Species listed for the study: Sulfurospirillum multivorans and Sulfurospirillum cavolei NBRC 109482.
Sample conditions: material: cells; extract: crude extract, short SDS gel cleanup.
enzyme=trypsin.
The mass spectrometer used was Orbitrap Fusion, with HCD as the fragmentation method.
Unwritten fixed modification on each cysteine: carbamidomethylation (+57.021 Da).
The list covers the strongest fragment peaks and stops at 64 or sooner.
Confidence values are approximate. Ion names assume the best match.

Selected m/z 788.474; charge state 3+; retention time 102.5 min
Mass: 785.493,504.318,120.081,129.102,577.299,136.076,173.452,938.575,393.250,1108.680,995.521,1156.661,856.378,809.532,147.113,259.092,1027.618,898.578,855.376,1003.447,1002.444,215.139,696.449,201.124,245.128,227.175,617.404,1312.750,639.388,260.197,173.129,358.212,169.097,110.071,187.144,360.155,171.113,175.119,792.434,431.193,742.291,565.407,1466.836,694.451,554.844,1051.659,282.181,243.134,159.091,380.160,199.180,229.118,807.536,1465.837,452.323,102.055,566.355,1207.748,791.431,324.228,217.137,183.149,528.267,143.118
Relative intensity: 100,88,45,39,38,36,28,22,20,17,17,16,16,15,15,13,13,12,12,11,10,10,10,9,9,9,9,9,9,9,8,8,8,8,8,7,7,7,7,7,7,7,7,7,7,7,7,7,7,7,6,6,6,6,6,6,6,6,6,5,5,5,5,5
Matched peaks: y(1) at 147.11 | y(2) at 260.20 | y(4) at 504.32 | y(5) at 617.40 | y(7) at 785.49 | y(7)^2+ at 393.25 | y(8) at 898.58 | y(9) at 1027.62 | y(10) at 1156.66 | y(12) at 1312.75 | b(6) at 696.45 | b(7) at 809.53 | b(8) at 938.58 | b(9) at 1051.66 | b(10) at 1108.68 | b(10)^2+ at 554.84 | b(11) at 1207.75 | b(13) at 1465.84 | y(1)-H2O at 129.10 | a(2) at 217.14 | int IG-CO at 143.12 | int PA at 169.10 | int IG at 171.11 | int LL-CO at 199.18 | int VE-CO at 201.12 | int IE-CO at 215.14 | int LL at 227.18 | int VE at 229.12 | int IE at 243.13 | int PF at 245.13 | int EE at 259.09 | int LPA at 282.18 | int PLL at 324.23 | int IPF at 358.21 | int IKPL at 452.32 | int PLLIE at 566.36 | int PAIPFL at 639.39 | immonium E at 102.06 | immonium F at 120.08 | b(13) isotope at 1466.84
Peptide call: MIKPLLIEIGVEELPAIPFLK
Confidence: 0.99
Formula: C114H191N23O28S | Calculated mass: 2362.3950 Da | Intensity explained: 69% | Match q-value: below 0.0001 | Protein: Glycine--tRNA ligase beta subunit (glyS, A0AA86AMJ0) | Position in protein: 1-21 | Precursor neutral mass: 2362.400 Da | Residues whose order the peaks leave open: M1-L6, P15-A16, P18-F19
Likely co-fragmented peptide: FHGGDNNLFYSLGFTIPFDAK (3+, m/z 787.38): y(5) at 577.30 | b(7) at 742.29 | y(7) at 791.43 | b(8) at 855.38 | y(9) at 995.52 | b(9) at 1002.44